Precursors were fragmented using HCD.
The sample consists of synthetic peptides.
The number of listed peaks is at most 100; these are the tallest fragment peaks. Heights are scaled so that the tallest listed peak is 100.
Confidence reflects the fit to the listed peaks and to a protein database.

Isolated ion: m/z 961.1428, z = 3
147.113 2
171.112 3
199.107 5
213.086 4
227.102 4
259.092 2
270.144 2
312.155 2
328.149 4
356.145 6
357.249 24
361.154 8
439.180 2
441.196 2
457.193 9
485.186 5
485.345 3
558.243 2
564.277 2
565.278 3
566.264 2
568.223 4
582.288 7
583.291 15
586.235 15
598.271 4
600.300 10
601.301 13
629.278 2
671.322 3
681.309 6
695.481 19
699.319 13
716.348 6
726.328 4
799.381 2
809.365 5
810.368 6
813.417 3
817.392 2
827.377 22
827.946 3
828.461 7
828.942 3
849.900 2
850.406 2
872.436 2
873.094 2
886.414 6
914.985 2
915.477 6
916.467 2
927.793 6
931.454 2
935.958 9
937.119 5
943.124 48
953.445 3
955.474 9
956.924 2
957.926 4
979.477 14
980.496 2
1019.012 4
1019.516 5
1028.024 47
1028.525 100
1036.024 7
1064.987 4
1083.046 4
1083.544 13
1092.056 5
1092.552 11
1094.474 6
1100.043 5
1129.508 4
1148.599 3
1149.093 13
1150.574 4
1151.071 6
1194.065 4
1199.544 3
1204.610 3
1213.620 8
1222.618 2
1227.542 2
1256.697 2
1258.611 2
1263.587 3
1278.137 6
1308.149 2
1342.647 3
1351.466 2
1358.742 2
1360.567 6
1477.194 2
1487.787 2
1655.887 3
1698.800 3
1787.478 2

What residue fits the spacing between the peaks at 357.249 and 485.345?
Delta = 128.096; match: lysine (K) (residue mass 128.095).

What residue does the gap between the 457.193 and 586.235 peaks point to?
Here the gap is 129.042, a match for glutamate (E) with its residue mass of 129.043.

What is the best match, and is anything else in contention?
TPEEELQPESSPAETSAC[Carbamidomethyl]KDPLKPLK
ID confidence: 99%

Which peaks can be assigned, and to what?
147.113 y1, 171.112 a2, 199.107 b2, 328.149 b3, 356.145 int. PEE, 357.249 y3, 439.180 b4-H2O, 457.193 b4, 485.186 int. PEEE, 485.345 y4, 558.243 a5, 568.223 b5-H2O, 586.235 b5, 598.271 int. PEEEL, 671.322 a6, 681.309 b6-H2O, 695.481 y6, 699.319 b6, 726.328 int. PEEELQ, 799.381 a7, 809.365 b7-H2O, 827.377 b7, 827.946 y15 2+, 914.985 y17 2+, 955.474 parent-NH3 3+, 1019.012 y19-H2O 2+, 1019.516 y19-NH3 2+, 1028.024 y19 2+, 1028.525 y19 2+ 13C, 1083.046 y20-H2O 2+, 1083.544 y20-NH3 2+, 1092.056 y20 2+, 1092.552 y20 2+ 13C, 1148.599 y21 2+, 1199.544 a11, 1204.610 y22-NH3 2+, 1227.542 b11, 1256.697 y11

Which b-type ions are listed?
b2, b3, b4, b5, b6, b7 and b11.

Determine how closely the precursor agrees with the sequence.
The expected m/z is 961.1427, making the error +0.1 ppm.

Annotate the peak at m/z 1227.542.
m/z 1227.542, ion b11, the first 11 residues (TPEEELQPESS), charge 1+.